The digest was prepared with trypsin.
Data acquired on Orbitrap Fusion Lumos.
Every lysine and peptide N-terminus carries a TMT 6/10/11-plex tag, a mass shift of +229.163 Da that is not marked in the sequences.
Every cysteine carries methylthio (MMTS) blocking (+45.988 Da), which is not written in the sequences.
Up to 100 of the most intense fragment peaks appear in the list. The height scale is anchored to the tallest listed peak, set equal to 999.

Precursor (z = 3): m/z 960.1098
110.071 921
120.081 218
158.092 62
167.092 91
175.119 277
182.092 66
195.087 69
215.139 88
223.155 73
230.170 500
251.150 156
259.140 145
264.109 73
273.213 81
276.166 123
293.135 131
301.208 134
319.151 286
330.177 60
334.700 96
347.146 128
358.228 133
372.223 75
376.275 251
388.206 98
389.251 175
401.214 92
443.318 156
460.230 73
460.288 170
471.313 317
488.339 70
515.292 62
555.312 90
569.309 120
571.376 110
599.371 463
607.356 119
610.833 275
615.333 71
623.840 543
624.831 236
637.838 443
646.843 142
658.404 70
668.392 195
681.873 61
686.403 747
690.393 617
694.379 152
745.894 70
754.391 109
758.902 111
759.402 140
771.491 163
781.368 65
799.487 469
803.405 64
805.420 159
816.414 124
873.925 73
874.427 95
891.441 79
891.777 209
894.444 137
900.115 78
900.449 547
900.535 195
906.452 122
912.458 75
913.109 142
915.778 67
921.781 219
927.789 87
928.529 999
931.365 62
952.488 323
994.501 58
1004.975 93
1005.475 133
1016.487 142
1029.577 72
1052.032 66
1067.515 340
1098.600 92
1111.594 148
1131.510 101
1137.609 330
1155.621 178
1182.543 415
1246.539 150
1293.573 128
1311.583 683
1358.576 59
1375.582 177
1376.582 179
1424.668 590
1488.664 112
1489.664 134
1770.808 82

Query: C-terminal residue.
Arginine, written R.

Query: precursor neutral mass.
Computed: 2877.308 Da. Method: (m/z − 1.00728) × 3.

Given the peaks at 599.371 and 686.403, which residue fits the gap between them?
The difference is 87.032, which corresponds to serine (S), residue mass 87.032.

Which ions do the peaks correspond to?
m/z 175.119: y1
m/z 276.166: y2
m/z 389.251: y3
m/z 460.288: y4
m/z 607.356: y5
m/z 754.391: y6
m/z 1016.487: y8
m/z 1131.510: y9
m/z 1246.539: y10
m/z 1375.582: y11
m/z 1488.664: y12
m/z 301.208: b1
m/z 358.228: b2
m/z 471.313: b3
m/z 599.371: b4
m/z 686.403: b5
m/z 799.487: b6
m/z 928.529: b7
m/z 1029.577: b8
m/z 158.092: y1-NH3
m/z 259.140: y2-NH3
m/z 372.223: y3-NH3
m/z 690.393: y6-CH4SO
m/z 805.420: y7-CH4SO
m/z 952.488: y8-CH4SO
m/z 1067.515: y9-CH4SO
m/z 1182.543: y10-CH4SO
m/z 1311.583: y11-CH4SO
m/z 1424.668: y12-CH4SO
m/z 668.392: b5-H2O
m/z 1098.600: b9-H3PO4
m/z 1155.621: b10-H3PO4
m/z 646.843: b11-H3PO4²⁺
m/z 1293.573: b21-NH3²⁺
m/z 273.213: a1
m/z 443.318: a3
m/z 571.376: a4
m/z 658.404: a5
m/z 771.491: a6
m/z 900.535: a7
m/z 110.071: imm H
m/z 120.081: imm F
m/z 230.170: whole tag
m/z 1376.582: y11 M+1
m/z 1489.664: y12 M+1

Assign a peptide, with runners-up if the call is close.
AGLQSLETS[Phospho]GHLEDDFDM[Oxidation]FALTR
Match confidence: confident, 99%

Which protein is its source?
Target of Myb1 membrane trafficking protein (Tom1, O88746), residues 351 to 373.

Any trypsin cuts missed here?
No, none.